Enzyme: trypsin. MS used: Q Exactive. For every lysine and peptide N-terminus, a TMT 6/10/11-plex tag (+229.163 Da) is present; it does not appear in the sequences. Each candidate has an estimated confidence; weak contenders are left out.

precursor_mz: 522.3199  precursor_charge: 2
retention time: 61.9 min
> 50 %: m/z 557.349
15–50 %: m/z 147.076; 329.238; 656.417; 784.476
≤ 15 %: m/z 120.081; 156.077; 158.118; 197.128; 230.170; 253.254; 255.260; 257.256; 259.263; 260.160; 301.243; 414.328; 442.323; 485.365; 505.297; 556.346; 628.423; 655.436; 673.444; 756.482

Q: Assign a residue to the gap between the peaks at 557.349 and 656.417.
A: Difference 99.068, in line with valine (V) (residue mass 99.068).

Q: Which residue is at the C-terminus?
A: Q = glutamine.

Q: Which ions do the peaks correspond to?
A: y1 147.08, y2 260.16, b1 329.24, b2 442.32, b3 557.35, b4 656.42, b5 784.48, a1 301.24, a2 414.33, a4 628.42, a5 756.48, tag ion 230.17

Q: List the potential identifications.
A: VIDVQIQ
Posterior probability: 99%